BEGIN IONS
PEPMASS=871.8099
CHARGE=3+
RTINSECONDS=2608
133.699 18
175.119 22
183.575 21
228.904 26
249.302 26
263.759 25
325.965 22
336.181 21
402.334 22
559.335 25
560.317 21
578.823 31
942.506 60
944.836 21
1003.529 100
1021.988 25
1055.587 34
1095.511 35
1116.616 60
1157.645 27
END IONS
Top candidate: KAMLQDIAALTGGQVISEEVGLELK
Chance of being right: 90%
Modified residues: none
Molecular formula: C114H197N29O38S
Explained intensity: 44%
Backbone bonds with an ion: 5 of 24
From protein: Chaperonin GroEL (groL, A0A4P9CBZ7)
Protein's organism: Eubacterium maltosivorans
Measured neutral mass: 2612.408 Da
Stretches of unproven order: K1-A9, G12-V15, S17-K25
Explained peaks: 578.823 is b(11)^2+, 942.506 is b(9), 1003.529 is y(9), 1055.587 is b(10), 1116.616 is y(10)

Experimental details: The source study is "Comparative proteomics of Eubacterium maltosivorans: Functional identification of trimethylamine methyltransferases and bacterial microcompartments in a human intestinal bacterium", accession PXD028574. Organism of origin: Eubacterium maltosivorans. The sample: material: cells; medium: basal medium with 2.5 g/L peptone and 2.5 g/L yeast extract; time: late exponential phase. The proteins had been digested by trypsin. Data were collected with HCD fragmentation on Orbitrap Exploris 480.